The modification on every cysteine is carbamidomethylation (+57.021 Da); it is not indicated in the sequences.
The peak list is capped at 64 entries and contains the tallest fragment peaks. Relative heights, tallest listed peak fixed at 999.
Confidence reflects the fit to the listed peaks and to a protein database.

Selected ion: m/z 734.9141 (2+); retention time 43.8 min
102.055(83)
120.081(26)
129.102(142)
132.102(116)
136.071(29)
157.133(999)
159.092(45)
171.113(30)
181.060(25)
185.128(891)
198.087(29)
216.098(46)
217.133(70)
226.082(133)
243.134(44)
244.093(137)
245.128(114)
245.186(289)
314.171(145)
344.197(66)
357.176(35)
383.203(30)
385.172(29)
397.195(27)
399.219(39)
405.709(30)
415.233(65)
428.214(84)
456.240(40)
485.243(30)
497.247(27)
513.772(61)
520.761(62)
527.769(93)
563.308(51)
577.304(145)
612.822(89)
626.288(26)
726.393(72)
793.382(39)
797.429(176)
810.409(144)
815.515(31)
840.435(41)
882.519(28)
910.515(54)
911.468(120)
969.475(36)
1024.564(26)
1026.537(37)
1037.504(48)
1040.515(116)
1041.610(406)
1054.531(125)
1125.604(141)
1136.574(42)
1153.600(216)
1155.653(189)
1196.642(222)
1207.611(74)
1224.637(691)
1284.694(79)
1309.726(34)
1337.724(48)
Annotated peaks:
y1 +L: 132.102
y2 +I: 245.186
y7: 815.515
y9 +PE: 1041.610
y10 +N: 1155.653
y11 +E: 1284.694
b2 +AL: 185.128
b3 +E: 314.171
b4 +N: 428.214
b7 +PER: 810.409
b7++: 405.709
b9 +PF: 1054.531
b9++: 527.769
b10 +V: 1153.600
b10++: 577.304
b11 +A: 1224.637
b11++: 612.822
b12 +I: 1337.724
b7-NH3: 793.382
b7-NH3++: 397.195
b9-NH3: 1037.504
b10-NH3: 1136.574
b11-NH3: 1207.611
a2: 157.133
a9: 1026.537
a10: 1125.604
a11: 1196.642
a12: 1309.726
p-NH3++: 726.393
internal VA: 171.113
internal EN-CO: 216.098
internal PF-CO: 217.133
internal EN-H2O: 226.082
internal LE: 243.134
internal EN: 244.093
internal PF: 245.128
internal PFV: 344.197
internal LEN: 357.176
internal PER: 383.203
internal PFVA: 415.233
internal NPER: 497.247
imm(E): 102.055
imm(F): 120.081
Potential peptides: {"ALENPERPFVAIL": "99%"}
Calculated mass: 1467.8086 Da; Explained intensity: 84%; Bond coverage: 9 of 12; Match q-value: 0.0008; Specificity: one end was not made by the enzyme

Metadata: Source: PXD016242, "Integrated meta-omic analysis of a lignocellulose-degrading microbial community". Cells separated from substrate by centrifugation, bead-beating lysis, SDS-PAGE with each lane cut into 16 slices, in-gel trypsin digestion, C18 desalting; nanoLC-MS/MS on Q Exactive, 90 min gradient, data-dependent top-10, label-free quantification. Experimental condition: organism: SEM1b microbial consortium (Ruminiclostridium thermocellum, Coprothermobacter proteolyticus, Methanothermobacter thermautotrophicus and others); material: cells from culture; medium: spruce cellulose medium; time: 38 h. Proteins were cut into peptides with trypsin. The measurements used Q Exactive as the mass spectrometer and HCD for fragmentation.